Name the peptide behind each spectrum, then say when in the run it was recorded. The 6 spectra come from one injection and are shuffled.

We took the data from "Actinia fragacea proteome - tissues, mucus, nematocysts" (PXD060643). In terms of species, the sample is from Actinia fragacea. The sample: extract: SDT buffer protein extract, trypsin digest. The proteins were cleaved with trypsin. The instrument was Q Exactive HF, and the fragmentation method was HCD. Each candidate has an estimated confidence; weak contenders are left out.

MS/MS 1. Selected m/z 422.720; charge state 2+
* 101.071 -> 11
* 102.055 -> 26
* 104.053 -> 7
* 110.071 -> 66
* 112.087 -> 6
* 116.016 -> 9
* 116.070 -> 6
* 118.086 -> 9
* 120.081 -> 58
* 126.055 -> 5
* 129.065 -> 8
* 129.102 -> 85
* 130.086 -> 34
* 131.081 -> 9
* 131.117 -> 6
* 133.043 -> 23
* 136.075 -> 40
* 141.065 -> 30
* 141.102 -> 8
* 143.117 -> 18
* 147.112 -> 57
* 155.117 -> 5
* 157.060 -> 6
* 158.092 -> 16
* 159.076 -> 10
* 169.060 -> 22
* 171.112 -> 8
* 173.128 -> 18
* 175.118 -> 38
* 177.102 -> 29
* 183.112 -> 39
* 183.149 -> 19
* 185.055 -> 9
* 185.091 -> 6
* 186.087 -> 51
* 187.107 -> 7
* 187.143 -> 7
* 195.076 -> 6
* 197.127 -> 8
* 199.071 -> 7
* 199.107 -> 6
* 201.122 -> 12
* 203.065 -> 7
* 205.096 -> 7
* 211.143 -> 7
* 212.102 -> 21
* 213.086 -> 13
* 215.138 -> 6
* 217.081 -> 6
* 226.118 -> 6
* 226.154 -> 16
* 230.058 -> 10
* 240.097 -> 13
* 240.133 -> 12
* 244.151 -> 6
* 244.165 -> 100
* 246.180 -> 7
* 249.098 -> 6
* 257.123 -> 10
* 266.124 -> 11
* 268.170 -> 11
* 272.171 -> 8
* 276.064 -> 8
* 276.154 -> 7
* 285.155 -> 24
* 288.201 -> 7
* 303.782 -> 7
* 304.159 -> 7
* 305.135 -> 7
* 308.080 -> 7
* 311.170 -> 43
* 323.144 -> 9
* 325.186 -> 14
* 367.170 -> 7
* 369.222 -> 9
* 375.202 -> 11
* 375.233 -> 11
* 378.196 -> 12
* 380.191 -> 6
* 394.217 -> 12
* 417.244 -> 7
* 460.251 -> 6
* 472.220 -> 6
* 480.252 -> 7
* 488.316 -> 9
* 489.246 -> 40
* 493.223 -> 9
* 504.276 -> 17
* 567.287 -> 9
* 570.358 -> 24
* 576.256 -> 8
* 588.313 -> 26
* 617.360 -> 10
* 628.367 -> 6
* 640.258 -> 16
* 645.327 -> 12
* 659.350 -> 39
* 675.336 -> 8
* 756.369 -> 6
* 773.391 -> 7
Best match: ANAVNMPK, probability 0.99
Fragment ions: imm M = 104.053, y1-H2O+ = 129.102, y1-NH3+ = 130.086, y1+ = 147.112, a2+ = 158.092, b2-NH3+ = 169.060, b2+ = 186.087, y2-H2O+ = 226.154, b3-NH3+ = 240.097, y2+ = 244.165, b3+ = 257.123, internal NAV = 285.155, y3+ = 375.202, y4-NH3+ = 472.220, y4+ = 489.246, y5+ = 588.313, y6+ = 659.350, y7-NH3+ = 756.369, y7+ = 773.391
Retention time: 14.9 min

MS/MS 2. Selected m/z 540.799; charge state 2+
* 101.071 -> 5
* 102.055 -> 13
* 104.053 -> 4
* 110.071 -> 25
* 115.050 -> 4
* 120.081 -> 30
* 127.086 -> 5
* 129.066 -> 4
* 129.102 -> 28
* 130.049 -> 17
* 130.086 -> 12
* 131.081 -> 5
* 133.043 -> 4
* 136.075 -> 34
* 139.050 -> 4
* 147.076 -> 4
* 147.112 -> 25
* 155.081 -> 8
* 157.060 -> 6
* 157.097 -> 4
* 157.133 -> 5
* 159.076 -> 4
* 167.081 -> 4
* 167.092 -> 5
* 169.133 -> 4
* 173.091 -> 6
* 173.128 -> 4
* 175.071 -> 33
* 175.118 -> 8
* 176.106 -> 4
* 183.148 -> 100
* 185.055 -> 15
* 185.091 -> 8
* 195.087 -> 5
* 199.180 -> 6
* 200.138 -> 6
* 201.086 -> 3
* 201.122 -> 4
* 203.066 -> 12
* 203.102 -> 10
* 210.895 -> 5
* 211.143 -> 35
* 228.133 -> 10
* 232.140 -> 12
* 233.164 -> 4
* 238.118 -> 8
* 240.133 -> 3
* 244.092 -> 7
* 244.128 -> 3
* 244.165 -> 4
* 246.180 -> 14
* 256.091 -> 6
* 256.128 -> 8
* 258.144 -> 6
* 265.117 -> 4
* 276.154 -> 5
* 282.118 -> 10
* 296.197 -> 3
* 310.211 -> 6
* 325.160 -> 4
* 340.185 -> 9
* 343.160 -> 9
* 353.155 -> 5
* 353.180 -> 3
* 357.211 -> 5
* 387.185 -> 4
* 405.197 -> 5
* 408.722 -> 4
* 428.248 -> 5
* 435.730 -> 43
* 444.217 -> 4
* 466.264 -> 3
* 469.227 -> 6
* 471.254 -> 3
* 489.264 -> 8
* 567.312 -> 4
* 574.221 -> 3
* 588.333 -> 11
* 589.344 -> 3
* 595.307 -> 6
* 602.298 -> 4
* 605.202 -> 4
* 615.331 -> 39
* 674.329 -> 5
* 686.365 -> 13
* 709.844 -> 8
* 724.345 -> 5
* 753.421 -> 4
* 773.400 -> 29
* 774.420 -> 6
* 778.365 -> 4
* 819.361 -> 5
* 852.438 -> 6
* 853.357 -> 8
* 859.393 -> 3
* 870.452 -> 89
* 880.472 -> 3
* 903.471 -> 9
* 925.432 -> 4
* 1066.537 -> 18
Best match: PLPSAPIEEK, probability 0.99
Fragment ions: imm E = 102.055, y1-H2O+ = 129.102, y1-NH3+ = 130.086, y1+ = 147.112, a2+ = 183.148, b2+ = 211.143, internal PSA-H2O = 238.118, internal PSA = 256.128, y2-H2O+ = 258.144, y2+ = 276.154, internal PIE = 340.185, internal PSAP = 353.180, y3-H2O+ = 387.185, y3+ = 405.197, y8++ = 435.730, b5+ = 466.264, internal PIEE = 469.227, internal PSAPIE = 595.307, y5+ = 615.331, y6+ = 686.365, y7+ = 773.400, y8-H2O+ = 852.438, y8+ = 870.452
Retention time: 30.6 min

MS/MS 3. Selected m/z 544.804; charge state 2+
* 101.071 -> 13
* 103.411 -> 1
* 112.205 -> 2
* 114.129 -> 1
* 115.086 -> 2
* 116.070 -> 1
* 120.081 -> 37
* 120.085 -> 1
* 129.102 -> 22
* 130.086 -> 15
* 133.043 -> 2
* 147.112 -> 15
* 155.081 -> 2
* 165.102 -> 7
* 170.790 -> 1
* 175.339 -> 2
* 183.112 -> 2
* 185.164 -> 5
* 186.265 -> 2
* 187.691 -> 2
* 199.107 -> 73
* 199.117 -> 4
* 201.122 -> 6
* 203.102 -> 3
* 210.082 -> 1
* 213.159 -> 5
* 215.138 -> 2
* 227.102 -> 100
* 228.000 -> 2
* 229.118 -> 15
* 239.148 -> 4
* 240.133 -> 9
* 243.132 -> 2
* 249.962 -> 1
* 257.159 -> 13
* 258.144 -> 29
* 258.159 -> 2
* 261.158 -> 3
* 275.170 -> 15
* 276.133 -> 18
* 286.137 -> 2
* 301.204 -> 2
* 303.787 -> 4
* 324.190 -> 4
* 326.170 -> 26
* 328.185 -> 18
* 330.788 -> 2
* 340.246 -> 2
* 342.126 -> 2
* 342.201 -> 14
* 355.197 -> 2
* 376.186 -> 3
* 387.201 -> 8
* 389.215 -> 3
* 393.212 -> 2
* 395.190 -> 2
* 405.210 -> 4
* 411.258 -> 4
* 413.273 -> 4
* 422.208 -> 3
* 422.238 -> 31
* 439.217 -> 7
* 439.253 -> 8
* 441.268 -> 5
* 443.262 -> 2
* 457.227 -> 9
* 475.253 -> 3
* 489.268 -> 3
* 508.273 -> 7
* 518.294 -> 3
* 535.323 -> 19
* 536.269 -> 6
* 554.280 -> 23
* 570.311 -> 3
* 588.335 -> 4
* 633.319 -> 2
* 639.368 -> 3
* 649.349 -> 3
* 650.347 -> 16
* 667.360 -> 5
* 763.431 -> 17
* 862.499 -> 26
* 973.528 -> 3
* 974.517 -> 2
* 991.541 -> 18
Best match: PEVLDIFQK, probability 0.99
Fragment ions: imm Q = 101.071, imm F = 120.081, y1-H2O+ = 129.102, y1-NH3+ = 130.086, y1+ = 147.112, internal VL-CO = 185.164, a2+ = 199.107, internal EV-CO = 201.122, internal VL = 213.159, b2+ = 227.102, internal EV = 229.118, y2-H2O+ = 257.159, y2-NH3+ = 258.144, internal IF = 261.158, y2+ = 275.170, internal FQ = 276.133, internal EVL-H2O = 324.190, b3+ = 326.170, internal VLD = 328.185, internal EVL = 342.201, internal DIF = 376.186, internal IFQ = 389.215, y3-NH3+ = 405.210, a4+ = 411.258, y3+ = 422.238, b4+ = 439.253, internal VLDI = 441.268, internal EVLD = 457.227, internal LDIF = 489.268, y4-NH3+ = 518.294, y4+ = 535.323, b5-H2O+ = 536.269, b5+ = 554.280, y5-NH3+ = 633.319, a6+ = 639.368, b6-H2O+ = 649.349, y5+ = 650.347, b6+ = 667.360, y6+ = 763.431, y7+ = 862.499, y8-H2O+ = 973.528, y8-NH3+ = 974.517, y8+ = 991.541
Retention time: 63.8 min

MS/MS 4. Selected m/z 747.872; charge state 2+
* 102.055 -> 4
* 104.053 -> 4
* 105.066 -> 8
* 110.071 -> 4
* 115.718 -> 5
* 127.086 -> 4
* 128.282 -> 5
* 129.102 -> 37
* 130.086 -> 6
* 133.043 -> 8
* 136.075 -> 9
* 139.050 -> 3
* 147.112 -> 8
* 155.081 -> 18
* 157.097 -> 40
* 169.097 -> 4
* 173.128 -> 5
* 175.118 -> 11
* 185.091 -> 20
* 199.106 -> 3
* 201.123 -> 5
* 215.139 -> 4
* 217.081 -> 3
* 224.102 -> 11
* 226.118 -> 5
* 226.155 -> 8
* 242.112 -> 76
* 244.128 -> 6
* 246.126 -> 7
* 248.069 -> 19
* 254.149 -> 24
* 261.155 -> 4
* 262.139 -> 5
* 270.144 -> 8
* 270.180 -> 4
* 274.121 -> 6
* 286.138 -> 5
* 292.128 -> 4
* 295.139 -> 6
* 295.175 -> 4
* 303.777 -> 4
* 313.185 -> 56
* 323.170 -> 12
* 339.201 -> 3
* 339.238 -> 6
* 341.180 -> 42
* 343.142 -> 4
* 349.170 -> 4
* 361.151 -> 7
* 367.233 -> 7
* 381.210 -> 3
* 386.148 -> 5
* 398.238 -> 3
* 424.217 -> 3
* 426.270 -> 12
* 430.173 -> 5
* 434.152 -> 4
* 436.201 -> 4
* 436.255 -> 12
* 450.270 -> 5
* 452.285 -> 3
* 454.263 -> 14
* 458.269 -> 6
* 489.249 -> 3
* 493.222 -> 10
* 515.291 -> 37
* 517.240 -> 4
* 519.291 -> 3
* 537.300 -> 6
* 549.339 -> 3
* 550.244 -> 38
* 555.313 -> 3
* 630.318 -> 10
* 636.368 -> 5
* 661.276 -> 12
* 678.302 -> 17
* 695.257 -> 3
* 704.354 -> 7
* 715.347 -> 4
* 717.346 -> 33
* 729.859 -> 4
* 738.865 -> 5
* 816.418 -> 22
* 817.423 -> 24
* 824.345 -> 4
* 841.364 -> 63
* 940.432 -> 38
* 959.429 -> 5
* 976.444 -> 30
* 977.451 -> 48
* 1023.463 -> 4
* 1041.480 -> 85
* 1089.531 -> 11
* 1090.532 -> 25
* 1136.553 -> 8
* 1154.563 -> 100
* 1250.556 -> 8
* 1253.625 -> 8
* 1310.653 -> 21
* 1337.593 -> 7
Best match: SPGVLTVYQGGSSDK, probability 0.99
Fragment ions: internal PG-CO = 127.086, y1-H2O+ = 129.102, y1-NH3+ = 130.086, imm Y = 136.075, y1+ = 147.112, internal PG = 155.081, a2+ = 157.097, internal TV-CO = 173.128, b2+ = 185.091, internal TV = 201.123, internal LT = 215.139, b3-H2O+ = 224.102, b3+ = 242.112, y2-H2O+ = 244.128, internal PGV = 254.149, y2+ = 262.139, internal GVL = 270.180, internal YQ = 292.128, a4+ = 313.185, b4-H2O+ = 323.170, b4+ = 341.180, y3+ = 349.170, internal PGVL = 367.233, a5+ = 426.270, y4+ = 436.201, b5-H2O+ = 436.255, b5+ = 454.263, y5+ = 493.222, b6-H2O+ = 537.300, y6+ = 550.244, b6+ = 555.313, b7-H2O+ = 636.368, y7-NH3+ = 661.276, y7+ = 678.302, y14++ = 704.354, p-H2O++ = 738.865, y8-NH3+ = 824.345, y8+ = 841.364, y9+ = 940.432, y10-H2O+ = 1023.463, y10+ = 1041.480, y11-H2O+ = 1136.553, y11+ = 1154.563, y12+ = 1253.625, y13+ = 1310.653
Retention time: 34.8 min

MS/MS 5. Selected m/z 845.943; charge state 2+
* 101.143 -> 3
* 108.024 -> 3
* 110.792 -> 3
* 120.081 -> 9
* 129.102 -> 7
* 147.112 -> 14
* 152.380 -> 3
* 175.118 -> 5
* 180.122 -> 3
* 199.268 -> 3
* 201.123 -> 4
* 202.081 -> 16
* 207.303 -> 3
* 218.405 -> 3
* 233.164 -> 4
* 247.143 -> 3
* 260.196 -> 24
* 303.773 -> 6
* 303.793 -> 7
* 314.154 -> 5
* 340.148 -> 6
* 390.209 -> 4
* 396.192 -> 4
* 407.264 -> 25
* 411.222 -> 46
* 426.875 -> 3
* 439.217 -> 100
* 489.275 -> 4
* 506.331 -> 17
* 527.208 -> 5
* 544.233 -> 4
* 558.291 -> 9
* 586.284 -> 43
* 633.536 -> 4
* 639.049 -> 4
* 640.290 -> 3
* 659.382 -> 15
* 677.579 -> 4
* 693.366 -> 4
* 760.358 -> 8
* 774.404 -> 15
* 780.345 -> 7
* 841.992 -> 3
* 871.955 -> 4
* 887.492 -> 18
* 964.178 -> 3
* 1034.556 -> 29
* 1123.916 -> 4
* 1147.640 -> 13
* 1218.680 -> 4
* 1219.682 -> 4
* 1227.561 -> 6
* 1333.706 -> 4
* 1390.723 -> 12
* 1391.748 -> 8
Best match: SNVGDALFLDGLVNTR, probability 0.99
Fragment ions: imm F = 120.081, y1+ = 175.118, b2+ = 202.081, y3+ = 390.209, y4+ = 489.275, b6-NH3+ = 527.208, b6+ = 544.233, b7-NH3+ = 640.290, y6+ = 659.382, y7+ = 774.404, y8+ = 887.492, y9+ = 1034.556, y10+ = 1147.640, y11+ = 1218.680, y11+ M+1 = 1219.682, y12+ = 1333.706, y13+ = 1390.723
Retention time: 70.5 min

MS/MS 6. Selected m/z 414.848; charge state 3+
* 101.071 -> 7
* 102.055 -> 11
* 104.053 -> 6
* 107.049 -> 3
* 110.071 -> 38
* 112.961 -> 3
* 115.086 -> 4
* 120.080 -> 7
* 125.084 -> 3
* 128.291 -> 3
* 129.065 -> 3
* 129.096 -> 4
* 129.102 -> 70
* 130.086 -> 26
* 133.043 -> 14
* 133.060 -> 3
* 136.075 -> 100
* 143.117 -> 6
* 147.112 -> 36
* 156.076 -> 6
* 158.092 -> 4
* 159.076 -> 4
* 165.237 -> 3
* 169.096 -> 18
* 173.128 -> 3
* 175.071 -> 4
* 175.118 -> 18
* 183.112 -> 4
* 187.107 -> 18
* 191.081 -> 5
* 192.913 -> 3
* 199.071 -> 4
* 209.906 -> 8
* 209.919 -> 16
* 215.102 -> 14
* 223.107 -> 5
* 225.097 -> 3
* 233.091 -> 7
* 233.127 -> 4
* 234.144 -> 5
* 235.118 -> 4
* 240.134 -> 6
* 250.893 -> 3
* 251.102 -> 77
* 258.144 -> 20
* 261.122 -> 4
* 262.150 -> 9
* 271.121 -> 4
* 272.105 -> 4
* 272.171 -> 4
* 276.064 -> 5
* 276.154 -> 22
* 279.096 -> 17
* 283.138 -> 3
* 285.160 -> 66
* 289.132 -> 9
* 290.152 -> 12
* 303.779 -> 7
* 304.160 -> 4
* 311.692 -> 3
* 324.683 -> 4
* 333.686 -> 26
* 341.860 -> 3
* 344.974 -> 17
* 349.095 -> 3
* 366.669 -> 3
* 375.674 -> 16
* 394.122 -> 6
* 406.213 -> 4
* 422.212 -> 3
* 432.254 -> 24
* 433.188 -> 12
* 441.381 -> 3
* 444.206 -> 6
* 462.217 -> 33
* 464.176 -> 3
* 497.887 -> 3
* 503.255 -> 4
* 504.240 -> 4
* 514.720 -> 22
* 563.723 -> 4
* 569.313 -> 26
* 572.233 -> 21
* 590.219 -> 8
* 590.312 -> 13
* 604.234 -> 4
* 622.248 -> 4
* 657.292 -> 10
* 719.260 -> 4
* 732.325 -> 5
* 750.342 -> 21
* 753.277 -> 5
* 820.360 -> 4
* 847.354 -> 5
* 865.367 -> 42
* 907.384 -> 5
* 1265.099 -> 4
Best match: VDYDC[+57.0215]KGEEK, probability 0.99
Fragment ions: imm E = 102.055, y1-H2O+ = 129.102, y1-NH3+ = 130.086, imm C(cam) = 133.043, imm Y = 136.075, y1+ = 147.112, a2+ = 187.107, b2+ = 215.102, y2-H2O+ = 258.144, y2+ = 276.154, y6-H2O++ = 366.669, y6++ = 375.674, internal DYD = 394.122, y7++ = 433.188, y4-H2O+ = 444.206, y4+ = 462.217, y8++ = 514.720, y9-NH3++ = 563.723, y9++ = 572.233, y5+ = 590.312, y6-H2O+ = 732.325, y6+ = 750.342, y7-H2O+ = 847.354, y7+ = 865.367
Retention time: 9.1 min